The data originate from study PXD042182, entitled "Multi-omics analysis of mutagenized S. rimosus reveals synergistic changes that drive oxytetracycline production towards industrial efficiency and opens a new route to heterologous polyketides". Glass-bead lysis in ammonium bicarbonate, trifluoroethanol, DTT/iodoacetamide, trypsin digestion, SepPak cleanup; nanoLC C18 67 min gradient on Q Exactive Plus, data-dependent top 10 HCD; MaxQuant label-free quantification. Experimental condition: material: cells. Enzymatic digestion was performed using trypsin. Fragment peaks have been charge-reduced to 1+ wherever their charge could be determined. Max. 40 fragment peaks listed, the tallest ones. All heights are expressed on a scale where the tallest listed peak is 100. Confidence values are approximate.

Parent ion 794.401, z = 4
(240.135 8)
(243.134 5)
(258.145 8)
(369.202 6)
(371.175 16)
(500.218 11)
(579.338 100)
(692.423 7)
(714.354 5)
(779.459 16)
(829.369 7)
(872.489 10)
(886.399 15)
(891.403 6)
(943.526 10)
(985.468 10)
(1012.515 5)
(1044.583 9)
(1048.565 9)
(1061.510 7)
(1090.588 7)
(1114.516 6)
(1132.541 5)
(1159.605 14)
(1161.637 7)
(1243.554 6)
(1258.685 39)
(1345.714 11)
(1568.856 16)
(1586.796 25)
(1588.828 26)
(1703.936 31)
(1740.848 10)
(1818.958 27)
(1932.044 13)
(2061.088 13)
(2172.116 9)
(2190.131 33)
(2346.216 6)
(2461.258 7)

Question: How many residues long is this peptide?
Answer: The peptide has 29 residues.

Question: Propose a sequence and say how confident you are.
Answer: C(cam)PLETLDGVEEIDIRPGTQSGQSIPLHGR
Reliability: firm

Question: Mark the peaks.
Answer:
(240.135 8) unassigned
(243.134 5) int LE
(258.145 8) unassigned
(369.202 6) y(3)+
(371.175 16) b(3)+
(500.218 11) b(4)+
(579.338 100) y(5)+
(692.423 7) y(6)+
(714.354 5) b(6)+
(779.459 16) y(7)+
(829.369 7) b(7)+
(872.489 10) unassigned
(886.399 15) b(8)+
(891.403 6) unassigned
(943.526 10) unassigned
(985.468 10) b(9)+
(1012.515 5) unassigned
(1044.583 9) unassigned
(1048.565 9) unassigned
(1061.510 7) unassigned
(1090.588 7) unassigned
(1114.516 6) b(10)+
(1132.541 5) unassigned
(1159.605 14) unassigned
(1161.637 7) unassigned
(1243.554 6) b(11)+
(1258.685 39) unassigned
(1345.714 11) unassigned
(1568.856 16) unassigned
(1586.796 25) unassigned
(1588.828 26) unassigned
(1703.936 31) y(16)+
(1740.848 10) b(15)+
(1818.958 27) y(17)+
(1932.044 13) y(18)+
(2061.088 13) y(19)+
(2172.116 9) y(20)-H2O+
(2190.131 33) y(20)+
(2346.216 6) y(22)+
(2461.258 7) y(23)+